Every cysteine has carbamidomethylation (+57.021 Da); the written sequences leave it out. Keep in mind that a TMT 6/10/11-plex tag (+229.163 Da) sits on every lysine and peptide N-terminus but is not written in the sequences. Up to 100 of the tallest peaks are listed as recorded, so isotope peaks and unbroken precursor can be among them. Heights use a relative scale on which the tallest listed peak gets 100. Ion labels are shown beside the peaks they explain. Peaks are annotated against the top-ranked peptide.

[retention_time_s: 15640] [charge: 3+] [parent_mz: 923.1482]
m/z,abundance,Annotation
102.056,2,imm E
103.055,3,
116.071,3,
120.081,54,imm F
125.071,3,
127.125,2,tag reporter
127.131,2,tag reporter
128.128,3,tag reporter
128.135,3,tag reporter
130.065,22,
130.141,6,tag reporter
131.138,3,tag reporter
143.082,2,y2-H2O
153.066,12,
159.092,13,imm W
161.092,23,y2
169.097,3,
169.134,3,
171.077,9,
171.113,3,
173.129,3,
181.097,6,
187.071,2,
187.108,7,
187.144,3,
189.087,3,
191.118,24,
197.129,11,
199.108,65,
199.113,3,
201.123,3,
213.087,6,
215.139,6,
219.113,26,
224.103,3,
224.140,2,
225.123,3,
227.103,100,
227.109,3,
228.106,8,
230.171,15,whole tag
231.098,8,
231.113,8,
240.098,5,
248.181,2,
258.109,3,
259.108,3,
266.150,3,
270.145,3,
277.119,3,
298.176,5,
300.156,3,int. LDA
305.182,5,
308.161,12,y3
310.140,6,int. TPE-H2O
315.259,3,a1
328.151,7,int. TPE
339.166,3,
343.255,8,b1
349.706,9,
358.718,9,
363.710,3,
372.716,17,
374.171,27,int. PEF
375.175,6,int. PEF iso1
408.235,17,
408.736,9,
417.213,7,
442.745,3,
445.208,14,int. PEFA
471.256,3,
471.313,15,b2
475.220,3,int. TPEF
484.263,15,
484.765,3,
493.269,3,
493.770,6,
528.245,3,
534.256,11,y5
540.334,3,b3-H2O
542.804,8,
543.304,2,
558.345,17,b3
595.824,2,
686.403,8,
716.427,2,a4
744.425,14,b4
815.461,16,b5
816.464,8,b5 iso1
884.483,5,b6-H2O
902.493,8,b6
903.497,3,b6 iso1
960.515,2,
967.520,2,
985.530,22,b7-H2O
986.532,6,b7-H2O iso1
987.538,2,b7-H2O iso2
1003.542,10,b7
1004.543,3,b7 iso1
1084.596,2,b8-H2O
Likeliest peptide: LQSWASTVSSTLTELDALTPEFAA, fairly confident
Precursor error: +2.2 ppm | Matched intensity: 41% | Neutral mass: 2766.423 Da | Order not shown by the fragments: V8-T19, P20-E21

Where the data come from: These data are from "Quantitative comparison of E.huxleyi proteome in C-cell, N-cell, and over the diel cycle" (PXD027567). Sampled organism(s): Emiliania huxleyi. Quantitative TMT proteomics of whole-cell Emiliania huxleyi proteome over a 24 hour light/dark cycle, and comparing calcifying C-cells with non-calcifying N-cells. The design samples time points across the diel cycle. Protease used: trypsin. Spectra were acquired by HCD fragmentation; the instrument was Q Exactive HF.